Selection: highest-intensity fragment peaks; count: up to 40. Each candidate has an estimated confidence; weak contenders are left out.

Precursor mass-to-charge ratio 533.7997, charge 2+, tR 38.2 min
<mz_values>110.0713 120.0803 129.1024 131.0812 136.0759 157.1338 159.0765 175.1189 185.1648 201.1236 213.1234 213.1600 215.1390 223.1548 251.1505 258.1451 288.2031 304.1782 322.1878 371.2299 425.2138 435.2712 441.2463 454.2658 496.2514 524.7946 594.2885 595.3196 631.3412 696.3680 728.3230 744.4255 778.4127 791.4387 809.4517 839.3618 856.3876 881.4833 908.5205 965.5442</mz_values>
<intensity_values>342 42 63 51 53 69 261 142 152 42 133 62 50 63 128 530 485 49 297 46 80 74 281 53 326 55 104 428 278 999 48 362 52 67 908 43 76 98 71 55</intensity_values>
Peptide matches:
#1 TGVLTVASYR (0.99)
Error: +2.8 ppm | Matched intensity: 59% | Backbone bonds with an ion: 8 of 9 | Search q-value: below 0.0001 | Protein match: Prolyl 4-hydroxylase subunit alpha-2 (P4ha2, Q60716) | Precursor neutral mass: 1065.585 Da
Identified fragments: a2 131.08, imm Y 136.08, b2 159.08, y1 175.12, internal VL-CO 185.16, internal TV 201.12, internal VL 213.16, internal LT 215.14, b3 258.15, b4 371.23, y3 425.21, b5-H2O 454.27, y4 496.25, precursor-H2O^2+ 524.79, y5 595.32, y6 696.37, y7-H2O 791.44, y7 809.45, y8 908.52, y9 965.54

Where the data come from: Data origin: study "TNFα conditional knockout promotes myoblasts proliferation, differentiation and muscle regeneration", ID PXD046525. Origin (species): Mus musculus. Nuclear/cytoplasmic protein kit extraction, sonication, acetone precipitation, trypsin digestion, DTT/IAA; nanoLC (EASY-nLC 1200, 25 cm C18, 90 min gradient) on Orbitrap Exploris 480 with FAIMS (-45/-65 V), DDA top-25 HCD. The sample: material: primary myoblasts; genotype: floxed control (Tnf flox); time: 2 days differentiation; extract: cytoplasmic protein fraction. Protein cleavage by trypsin. Setup: Orbitrap Exploris 480, HCD.